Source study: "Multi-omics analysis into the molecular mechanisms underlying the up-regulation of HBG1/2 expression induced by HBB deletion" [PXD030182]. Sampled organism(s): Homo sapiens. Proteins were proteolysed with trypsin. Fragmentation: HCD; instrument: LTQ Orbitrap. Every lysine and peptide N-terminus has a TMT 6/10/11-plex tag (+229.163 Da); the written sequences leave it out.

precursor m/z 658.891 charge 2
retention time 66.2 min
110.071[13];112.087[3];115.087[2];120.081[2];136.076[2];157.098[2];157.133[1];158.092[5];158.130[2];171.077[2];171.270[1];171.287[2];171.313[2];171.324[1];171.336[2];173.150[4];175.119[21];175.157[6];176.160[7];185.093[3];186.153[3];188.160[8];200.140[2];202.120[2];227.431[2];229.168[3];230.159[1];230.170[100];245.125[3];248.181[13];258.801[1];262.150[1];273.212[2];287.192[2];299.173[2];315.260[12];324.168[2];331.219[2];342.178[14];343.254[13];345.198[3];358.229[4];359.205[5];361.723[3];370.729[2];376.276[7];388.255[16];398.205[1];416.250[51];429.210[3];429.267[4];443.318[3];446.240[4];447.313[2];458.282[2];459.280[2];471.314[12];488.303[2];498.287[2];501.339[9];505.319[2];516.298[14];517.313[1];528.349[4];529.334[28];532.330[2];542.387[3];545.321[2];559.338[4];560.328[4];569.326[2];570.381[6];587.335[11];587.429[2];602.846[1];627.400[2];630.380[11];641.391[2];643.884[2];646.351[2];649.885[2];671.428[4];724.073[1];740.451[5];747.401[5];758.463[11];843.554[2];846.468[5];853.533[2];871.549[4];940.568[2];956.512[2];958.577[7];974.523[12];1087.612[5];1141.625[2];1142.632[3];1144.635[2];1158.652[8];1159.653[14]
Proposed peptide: IQVTSLSPSR (0.99)
Formula: C54[13C]4H102N15[15N]O18
Theoretical neutral mass: 1315.7663 Da
Matched intensity: 45%
Bonds covered: 9 of 9
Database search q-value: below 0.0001
Source protein: Centlein (CNTLN, Q9NXG0)
Location: 1079-1088
Taxon: Homo sapiens
Measured neutral mass: 1315.767 Da
Fragment ions: 175.119 y1, 262.150 y2, 359.205 y3, 446.240 y4, 646.351 y6, 747.401 y7, 846.468 y8, 974.523 y9, 343.254 b1, 471.314 b2, 570.381 b3, 671.428 b4, 758.463 b5, 871.549 b6, 958.577 b7, 158.092 y1-NH3, 245.125 y2-NH3, 342.178 y3-NH3, 429.210 y4-NH3, 956.512 y9-H2O, 740.451 b5-H2O, 853.533 b6-H2O, 940.568 b7-H2O, 315.260 a1, 443.318 a2, 542.387 a3, 843.554 a6, 649.885 parent-H2O²⁺, 112.087 imm. R-NH3, 230.170 whole tag